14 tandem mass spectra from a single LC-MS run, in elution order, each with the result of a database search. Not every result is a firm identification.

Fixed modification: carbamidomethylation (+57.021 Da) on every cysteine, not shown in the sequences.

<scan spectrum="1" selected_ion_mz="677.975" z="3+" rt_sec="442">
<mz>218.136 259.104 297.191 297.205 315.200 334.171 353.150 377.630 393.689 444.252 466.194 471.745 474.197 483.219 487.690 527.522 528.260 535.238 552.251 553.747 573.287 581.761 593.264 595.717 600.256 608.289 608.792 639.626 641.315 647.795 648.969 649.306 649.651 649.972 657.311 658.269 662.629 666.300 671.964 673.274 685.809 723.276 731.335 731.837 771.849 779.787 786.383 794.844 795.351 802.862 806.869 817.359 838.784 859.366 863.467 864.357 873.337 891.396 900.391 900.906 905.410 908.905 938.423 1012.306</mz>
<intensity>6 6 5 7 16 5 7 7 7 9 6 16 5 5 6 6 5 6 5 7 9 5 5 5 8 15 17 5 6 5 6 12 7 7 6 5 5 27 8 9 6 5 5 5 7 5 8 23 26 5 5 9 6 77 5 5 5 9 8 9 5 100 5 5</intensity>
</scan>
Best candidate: SKVEEEDTGDRPGASGAGNR (0.90)
Explained peaks: 297.191 is b3-H2O | 315.200 is b3 | 393.689 is y9++ | 444.252 is b4 | 471.745 is y10++ | 573.287 is b5 | 608.289 is y13++ | 608.792 is y13++ M+1 | 648.969 is y19+++ | 649.306 is y19+++ M+1 | 786.383 is y9 | 794.844 is y16++ | 795.351 is y16++ M+1 | 817.359 is b7 | 859.366 is y17++ | 900.391 is b8-H2O | 908.905 is y18++

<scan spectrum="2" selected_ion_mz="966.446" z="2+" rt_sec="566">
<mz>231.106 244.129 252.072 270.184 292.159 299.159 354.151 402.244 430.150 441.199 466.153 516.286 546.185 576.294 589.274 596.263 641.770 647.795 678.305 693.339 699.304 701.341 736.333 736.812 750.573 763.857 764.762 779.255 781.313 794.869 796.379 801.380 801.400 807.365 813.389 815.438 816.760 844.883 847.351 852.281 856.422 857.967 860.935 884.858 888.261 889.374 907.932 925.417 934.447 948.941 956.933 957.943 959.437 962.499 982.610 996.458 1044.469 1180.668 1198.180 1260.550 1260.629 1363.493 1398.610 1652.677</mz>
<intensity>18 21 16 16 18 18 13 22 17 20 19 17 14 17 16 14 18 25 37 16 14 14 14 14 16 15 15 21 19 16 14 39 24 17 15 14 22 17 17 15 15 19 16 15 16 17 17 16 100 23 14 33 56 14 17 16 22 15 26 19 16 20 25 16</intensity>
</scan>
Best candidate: SGVYKHEAGDM[Oxidation]MGGHAIR (0.50); alternatively SGVYKHEAGDMM[Oxidation]GGHAIR (0.40)
The peaks do not settle the modification site.
Explained peaks (top candidate): 244.129 is b3 | 596.263 is b11++ | 699.304 is y13++ | 801.380 is b7 | 844.883 is y15++ | 934.447 is prec-CH4SO++ | 957.943 is prec-NH3++ | 996.458 is y10-CH4SO | 1044.469 is b10 | 1260.550 is y12

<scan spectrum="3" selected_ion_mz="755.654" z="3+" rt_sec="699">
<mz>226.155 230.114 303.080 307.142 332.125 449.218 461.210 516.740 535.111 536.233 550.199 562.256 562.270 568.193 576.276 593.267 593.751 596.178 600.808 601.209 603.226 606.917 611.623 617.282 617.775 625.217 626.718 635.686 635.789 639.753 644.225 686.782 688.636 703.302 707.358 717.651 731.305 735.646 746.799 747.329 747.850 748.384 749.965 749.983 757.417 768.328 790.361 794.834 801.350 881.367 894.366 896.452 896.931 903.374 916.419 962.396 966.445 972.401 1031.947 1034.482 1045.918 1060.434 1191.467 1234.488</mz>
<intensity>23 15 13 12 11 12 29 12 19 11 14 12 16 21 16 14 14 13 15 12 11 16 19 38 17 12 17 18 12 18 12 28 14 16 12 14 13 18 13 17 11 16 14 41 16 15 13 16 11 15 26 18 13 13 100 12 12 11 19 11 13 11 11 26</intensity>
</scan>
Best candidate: DSACPKEEDTTHFQGTPGCK (0.90)
Explained peaks: 307.142 is y2 | 461.210 is y4 | 562.270 is y5 | 617.282 is y11++ | 749.983 is prec-NH3+++ | 794.834 is y14-H2O++ | 894.366 is b16-NH3++ | 916.419 is y16++ | 1031.947 is y18++ | 1234.488 is b11

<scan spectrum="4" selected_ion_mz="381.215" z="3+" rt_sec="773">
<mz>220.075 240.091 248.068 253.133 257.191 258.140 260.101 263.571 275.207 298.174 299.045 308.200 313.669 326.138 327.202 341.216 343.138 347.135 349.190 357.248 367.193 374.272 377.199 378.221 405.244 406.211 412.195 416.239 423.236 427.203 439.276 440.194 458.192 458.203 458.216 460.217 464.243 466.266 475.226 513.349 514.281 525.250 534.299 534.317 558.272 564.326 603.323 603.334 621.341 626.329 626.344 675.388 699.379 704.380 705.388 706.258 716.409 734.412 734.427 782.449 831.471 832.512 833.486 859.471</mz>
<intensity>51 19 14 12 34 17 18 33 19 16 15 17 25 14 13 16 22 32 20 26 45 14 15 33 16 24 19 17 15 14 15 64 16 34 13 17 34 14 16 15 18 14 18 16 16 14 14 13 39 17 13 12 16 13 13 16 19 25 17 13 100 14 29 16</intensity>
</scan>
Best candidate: VGGPPLSCVKK (0.99)
Explained peaks: 275.207 is y2 | 298.174 is PLS internal | 347.135 is SCV internal | 357.248 is y3-NH3 | 374.272 is y3 | 416.239 is y7++ | 458.203 is PLSC internal | 460.217 is LSCV internal | 534.299 is y4 | 603.323 is y5-H2O | 621.341 is y5 | 716.409 is y6-H2O | 734.427 is y6 | 831.471 is y7

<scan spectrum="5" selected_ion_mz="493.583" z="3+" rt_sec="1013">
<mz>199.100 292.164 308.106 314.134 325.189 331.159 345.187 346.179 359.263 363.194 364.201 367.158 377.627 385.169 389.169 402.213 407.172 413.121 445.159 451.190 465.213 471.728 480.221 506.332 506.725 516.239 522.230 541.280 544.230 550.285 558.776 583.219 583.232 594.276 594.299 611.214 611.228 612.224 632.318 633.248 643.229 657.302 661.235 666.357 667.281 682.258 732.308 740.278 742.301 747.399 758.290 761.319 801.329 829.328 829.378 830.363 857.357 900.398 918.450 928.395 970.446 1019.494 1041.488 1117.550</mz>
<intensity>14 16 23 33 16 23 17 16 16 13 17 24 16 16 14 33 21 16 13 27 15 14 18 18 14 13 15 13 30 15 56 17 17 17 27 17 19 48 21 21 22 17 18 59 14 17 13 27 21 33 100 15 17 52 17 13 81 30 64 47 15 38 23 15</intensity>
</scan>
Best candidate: YKAPTDHCFVLK (0.99)
Explained peaks: 292.164 is b2 | 314.134 is PTD internal | 345.187 is b3-H2O | 346.179 is b3-NH3 | 359.263 is y3 | 385.169 is APTD internal | 402.213 is y6++ | 407.172 is CFV internal | 413.121 is DHC internal | 451.190 is PTDH internal | 506.332 is y4 | 544.230 is HCFV internal | 558.776 is y9++ | 594.299 is y10++ | 666.357 is y5 | 758.290 is PTDHCF internal | 918.450 is y7 | 1019.494 is y8

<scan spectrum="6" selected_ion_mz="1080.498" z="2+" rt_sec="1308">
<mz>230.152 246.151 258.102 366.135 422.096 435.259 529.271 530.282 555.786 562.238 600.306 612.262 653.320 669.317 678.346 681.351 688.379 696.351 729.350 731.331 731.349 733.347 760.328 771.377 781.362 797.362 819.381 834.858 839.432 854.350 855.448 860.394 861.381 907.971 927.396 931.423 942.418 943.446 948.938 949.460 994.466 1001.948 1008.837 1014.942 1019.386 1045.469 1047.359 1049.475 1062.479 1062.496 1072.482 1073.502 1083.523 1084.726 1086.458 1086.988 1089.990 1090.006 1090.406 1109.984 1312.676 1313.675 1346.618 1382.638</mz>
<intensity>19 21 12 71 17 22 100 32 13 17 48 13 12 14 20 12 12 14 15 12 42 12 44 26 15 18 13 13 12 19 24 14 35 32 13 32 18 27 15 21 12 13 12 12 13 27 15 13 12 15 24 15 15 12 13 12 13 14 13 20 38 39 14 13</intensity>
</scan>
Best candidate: EPLLSSSENGTGGAEMAPADAR (0.90)
Explained peaks: 435.259 is b4-H2O | 529.271 is y5 | 600.306 is y6 | 696.351 is b7-H2O | 731.349 is y7 | 854.350 is y18++ | 860.394 is y8 | 931.423 is y9 | 1045.469 is y11

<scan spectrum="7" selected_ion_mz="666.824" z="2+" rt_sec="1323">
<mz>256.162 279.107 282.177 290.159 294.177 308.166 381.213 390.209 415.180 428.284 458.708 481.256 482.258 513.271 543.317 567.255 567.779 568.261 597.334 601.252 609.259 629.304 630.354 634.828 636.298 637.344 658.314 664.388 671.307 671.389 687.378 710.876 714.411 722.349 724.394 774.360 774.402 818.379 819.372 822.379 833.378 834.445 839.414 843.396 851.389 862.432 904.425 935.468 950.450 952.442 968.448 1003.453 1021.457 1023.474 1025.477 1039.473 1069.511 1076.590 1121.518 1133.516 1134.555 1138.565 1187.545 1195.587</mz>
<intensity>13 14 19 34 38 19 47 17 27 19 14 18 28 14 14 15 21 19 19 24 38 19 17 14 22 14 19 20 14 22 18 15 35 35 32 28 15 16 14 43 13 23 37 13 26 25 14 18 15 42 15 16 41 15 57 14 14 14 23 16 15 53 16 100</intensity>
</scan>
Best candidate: HGIGEDLETSFK (0.99)
Explained peaks: 290.159 is b3-H2O | 294.177 is y2 | 308.166 is b3 | 381.213 is y3 | 415.180 is IGED internal | 482.258 is y4 | 609.259 is b6 | 658.314 is prec-NH3++ | 722.349 is b7 | 724.394 is y6 | 822.379 is y7-NH3 | 833.378 is b8-H2O | 839.414 is y7 | 851.389 is b8 | 950.450 is y8-H2O | 952.442 is b9 | 968.448 is y8 | 1021.457 is b10-H2O | 1025.477 is y9 | 1039.473 is b10 | 1121.518 is y10-NH3 | 1138.565 is y10 | 1195.587 is y11

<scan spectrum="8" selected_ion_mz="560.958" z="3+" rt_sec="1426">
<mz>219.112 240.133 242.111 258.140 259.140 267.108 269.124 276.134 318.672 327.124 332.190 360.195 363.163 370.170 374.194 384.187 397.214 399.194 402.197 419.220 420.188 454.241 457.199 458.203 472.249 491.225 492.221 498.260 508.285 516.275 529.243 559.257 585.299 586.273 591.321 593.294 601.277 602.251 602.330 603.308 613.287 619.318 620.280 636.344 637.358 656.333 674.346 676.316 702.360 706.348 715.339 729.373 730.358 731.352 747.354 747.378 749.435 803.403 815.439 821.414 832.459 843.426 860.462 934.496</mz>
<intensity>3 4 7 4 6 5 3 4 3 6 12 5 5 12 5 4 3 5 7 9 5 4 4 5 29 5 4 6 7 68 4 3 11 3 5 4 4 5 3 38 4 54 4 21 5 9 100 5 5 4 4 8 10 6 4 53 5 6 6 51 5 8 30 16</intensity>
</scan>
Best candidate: KQASGFQLFASPSGQK (0.99)
Explained peaks: 219.112 is FA internal | 240.133 is b2-NH3 | 242.111 is PSG internal | 258.140 is y2-NH3 | 276.134 is FQ internal | 332.190 is y3 | 363.163 is ASGF internal | 370.170 is PSGQ internal | 374.194 is b7++ | 397.214 is b4-H2O | 402.197 is y4-NH3 | 419.220 is y4 | 420.188 is SGFQ internal | 454.241 is b5-H2O | 472.249 is b5 | 498.260 is y5-H2O | 516.275 is y5 | 585.299 is y6-H2O | 586.273 is y6-NH3 | 591.321 is a6 | 603.308 is y6 | 619.318 is b6 | 656.333 is y7-H2O | 674.346 is y7 | 729.373 is b7-H2O | 730.358 is b7-NH3 | 747.378 is b7 | 803.403 is y8-H2O | 821.414 is y8 | 832.459 is a8 | 843.426 is b8-NH3 | 860.462 is b8 | 934.496 is y9

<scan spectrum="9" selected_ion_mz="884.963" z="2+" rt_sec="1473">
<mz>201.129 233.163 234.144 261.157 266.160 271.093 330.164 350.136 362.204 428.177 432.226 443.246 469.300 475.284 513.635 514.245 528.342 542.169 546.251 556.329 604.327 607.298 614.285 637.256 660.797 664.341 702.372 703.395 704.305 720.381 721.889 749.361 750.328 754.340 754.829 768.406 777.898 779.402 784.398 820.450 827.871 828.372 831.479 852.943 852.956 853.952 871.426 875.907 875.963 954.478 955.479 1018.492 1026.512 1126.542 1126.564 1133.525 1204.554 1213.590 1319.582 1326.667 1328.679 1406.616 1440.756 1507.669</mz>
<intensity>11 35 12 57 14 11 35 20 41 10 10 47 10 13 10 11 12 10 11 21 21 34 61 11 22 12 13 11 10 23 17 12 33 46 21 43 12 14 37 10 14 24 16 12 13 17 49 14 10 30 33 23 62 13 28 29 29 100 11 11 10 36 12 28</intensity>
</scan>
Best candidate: SLELISTAADHSNAAIR (0.90)
Explained peaks: 330.164 is b3 | 443.246 is b4 | 469.300 is LELI internal | 556.329 is b5 | 607.298 is y12++ | 720.381 is y14++ | 768.406 is y7 | 875.963 is prec-H2O++ | 954.478 is y9 | 955.479 is y9 M+1 | 1126.564 is y11 | 1213.590 is y12 | 1326.667 is y13

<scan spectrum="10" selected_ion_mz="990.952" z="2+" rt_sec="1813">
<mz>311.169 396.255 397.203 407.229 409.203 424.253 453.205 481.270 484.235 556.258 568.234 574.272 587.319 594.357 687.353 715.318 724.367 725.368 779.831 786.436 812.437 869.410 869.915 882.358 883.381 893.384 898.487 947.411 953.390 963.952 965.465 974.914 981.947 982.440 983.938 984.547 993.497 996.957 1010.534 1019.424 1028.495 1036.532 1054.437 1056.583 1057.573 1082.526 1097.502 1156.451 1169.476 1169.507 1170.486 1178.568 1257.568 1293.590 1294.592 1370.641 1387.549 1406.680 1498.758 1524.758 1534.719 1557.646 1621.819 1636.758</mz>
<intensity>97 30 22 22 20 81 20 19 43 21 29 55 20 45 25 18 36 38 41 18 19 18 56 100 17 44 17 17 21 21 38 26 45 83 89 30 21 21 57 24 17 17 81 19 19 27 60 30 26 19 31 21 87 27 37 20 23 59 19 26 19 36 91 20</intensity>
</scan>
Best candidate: GLNYYLPM[Oxidation]VEEGEPEPK (0.60)
Explained peaks: 724.367 is b6 | 981.947 is prec-H2O++ | 982.440 is prec-NH3++ | 1178.568 is b10-H2O | 1257.568 is y11 | 1370.641 is y12

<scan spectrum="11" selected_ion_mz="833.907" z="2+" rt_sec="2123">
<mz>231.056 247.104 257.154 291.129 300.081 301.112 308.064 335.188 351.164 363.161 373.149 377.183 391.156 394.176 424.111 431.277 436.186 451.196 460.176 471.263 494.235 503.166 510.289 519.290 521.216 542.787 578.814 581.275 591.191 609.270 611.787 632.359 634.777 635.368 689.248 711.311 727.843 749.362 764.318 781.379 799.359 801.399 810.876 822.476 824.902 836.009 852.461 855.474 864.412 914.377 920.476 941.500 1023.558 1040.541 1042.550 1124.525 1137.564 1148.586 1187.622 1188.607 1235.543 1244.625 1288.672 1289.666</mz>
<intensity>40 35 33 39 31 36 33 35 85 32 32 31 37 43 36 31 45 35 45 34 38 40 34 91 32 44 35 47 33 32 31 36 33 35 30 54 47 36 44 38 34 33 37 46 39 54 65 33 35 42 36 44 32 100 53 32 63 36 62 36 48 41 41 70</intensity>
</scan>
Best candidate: ASGYTFTSYGISWVK (0.90)
Explained peaks: 519.290 is y4 | 609.270 is b6-H2O | 824.902 is prec-H2O++ | 852.461 is y7 | 1040.541 is y9 | 1187.622 is y10 | 1235.543 is b12 | 1288.672 is y11

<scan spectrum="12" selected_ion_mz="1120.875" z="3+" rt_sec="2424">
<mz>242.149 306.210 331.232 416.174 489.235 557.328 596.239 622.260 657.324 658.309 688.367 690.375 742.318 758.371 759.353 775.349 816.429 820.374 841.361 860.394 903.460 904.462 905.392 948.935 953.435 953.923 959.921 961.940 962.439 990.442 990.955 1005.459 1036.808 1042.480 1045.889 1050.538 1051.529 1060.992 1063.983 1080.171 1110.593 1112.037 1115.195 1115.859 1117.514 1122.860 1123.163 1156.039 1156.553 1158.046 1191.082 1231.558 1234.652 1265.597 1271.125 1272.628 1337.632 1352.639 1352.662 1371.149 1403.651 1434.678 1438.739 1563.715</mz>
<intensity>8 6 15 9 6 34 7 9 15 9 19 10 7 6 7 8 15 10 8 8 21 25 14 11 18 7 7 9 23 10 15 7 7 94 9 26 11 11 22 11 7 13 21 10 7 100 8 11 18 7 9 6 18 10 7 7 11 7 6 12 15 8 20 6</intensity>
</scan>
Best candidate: TGQEQIYYVGHSQGCTIGFIAFSQMPELAK (0.90)
Explained peaks: 331.232 is y3 | 416.174 is b4 | 557.328 is y5 | 657.324 is b6 | 688.367 is y6 | 816.429 is y7 | 820.374 is b7 | 903.460 is y8 | 905.392 is b16++ | 953.435 is b17-NH3++ | 961.940 is b17++ | 990.442 is b18++ | 1050.538 is y9 | 1063.983 is b19++ | 1115.195 is prec-NH3+++ | 1156.039 is b21++ | 1234.652 is y11 | 1271.125 is y23++ | 1352.639 is y24++ | 1438.739 is y13 | 1563.715 is b28-NH3++

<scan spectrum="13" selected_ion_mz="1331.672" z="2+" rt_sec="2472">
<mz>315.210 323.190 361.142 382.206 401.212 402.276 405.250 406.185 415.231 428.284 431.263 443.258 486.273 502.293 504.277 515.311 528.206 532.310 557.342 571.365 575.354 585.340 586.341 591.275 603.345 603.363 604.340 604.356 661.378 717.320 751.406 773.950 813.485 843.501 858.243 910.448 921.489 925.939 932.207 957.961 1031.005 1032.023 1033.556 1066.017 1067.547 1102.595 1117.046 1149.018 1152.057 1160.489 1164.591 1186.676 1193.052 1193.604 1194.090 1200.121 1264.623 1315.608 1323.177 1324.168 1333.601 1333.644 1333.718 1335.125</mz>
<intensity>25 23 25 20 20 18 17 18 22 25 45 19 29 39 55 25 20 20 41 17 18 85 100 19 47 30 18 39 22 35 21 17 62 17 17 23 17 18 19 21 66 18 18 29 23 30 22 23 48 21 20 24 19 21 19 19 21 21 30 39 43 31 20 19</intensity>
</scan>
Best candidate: LFVATAPLPEETEACLFNQEALAK (0.90)
Explained peaks: 402.276 is y4 | 431.263 is b4 | 532.310 is b5 | 575.354 is a6 | 585.340 is b6-H2O | 603.345 is b6 | 813.485 is b8 | 1033.556 is y9 | 1066.017 is y19++ | 1152.057 is y21++ | 1193.604 is y10 | 1264.623 is y11 | 1323.177 is prec-NH3++

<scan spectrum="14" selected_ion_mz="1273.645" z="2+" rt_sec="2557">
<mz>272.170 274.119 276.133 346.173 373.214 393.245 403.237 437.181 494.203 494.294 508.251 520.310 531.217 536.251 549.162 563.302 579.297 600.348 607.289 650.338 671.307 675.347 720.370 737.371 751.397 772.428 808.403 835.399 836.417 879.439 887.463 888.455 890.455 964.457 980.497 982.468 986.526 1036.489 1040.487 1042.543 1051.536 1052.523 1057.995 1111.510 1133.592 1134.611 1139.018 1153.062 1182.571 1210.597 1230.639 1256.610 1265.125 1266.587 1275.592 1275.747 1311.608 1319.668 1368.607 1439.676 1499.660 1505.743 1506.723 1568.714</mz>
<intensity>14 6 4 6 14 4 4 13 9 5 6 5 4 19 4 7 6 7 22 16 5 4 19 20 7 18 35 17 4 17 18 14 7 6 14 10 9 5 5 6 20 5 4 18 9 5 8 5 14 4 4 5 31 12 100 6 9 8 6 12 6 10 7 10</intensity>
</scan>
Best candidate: QLVIGGEACLWGEFVDATNLTPR (0.90)
Explained peaks: 272.170 is y2 | 373.214 is y3 | 494.294 is b5-NH3 | 600.348 is y5 | 751.397 is b8-NH3 | 772.428 is y7 | 887.463 is y8 | 986.526 is y9 | 1133.592 is y10 | 1153.062 is y21++ | 1210.597 is b11-NH3 | 1265.125 is prec-NH3++ | 1319.668 is y12 | 1505.743 is y13

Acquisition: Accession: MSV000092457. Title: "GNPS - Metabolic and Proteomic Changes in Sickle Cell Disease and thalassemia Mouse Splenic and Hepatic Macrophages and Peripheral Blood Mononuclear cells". This sample is of Mus musculus origin. Sample details: material: spleen macrophages; health: beta-thalassemia; genotype: Hbbth3/+ (heterozygous beta1/beta2 globin deletion). Proteolytic enzyme: trypsin. What were the spectra measured on? timsTOF Pro 2.